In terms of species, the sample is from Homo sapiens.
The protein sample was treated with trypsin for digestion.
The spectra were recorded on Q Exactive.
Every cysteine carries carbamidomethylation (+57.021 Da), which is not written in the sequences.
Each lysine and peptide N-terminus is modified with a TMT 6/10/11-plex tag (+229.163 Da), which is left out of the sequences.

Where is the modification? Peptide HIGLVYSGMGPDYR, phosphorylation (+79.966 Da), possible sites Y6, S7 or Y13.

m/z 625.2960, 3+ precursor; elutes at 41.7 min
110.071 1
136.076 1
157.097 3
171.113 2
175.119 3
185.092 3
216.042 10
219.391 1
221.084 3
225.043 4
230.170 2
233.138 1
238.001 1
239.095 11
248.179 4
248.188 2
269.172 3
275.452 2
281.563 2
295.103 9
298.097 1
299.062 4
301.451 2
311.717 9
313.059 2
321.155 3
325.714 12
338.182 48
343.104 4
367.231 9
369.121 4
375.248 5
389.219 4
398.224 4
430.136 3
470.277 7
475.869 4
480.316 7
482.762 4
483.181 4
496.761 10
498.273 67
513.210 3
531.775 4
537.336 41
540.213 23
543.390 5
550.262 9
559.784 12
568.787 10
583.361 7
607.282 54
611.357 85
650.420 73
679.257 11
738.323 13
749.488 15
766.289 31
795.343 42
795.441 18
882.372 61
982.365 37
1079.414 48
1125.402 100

Localization to Y6 is in line with b_6++ at 496.761 and y_8 at 882.372; localization to S7 is not. y_2 at 338.182, y_5 at 607.282 and y_8 at 882.372 can be explained by Y6 but not by Y13. Y6 is the modified position, so the peptide reads HIGLVY[Phospho]SGMGPDYR.

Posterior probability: 0.90
Assignments: imm(H) at 110.071 | imm(Y) at 136.076 | int. IG at 171.113 | y_1 at 175.119 | imm(Y(ph)) at 216.042 | intact tag at 230.170 | b_3++ at 269.172 | y_2-NH3 at 321.155 | b_4++ at 325.714 | y_2 at 338.182 | int. VY[Phospho] at 343.104 | b_1 at 367.231 | b_5++ at 375.248 | int. VY[Phospho]S at 430.136 | b_2 at 480.316 | b_6++ at 496.761 | int. GLVY[Phospho] at 513.210 | b_3 at 537.336 | y_4 at 550.262 | b_8-H2O++ at 559.784 | b_8++ at 568.787 | y_5 at 607.282 | b_4 at 650.420 | y_6 at 738.323 | b_5 at 749.488 | y_7 at 795.343 | y_8 at 882.372 | y_9 at 1125.402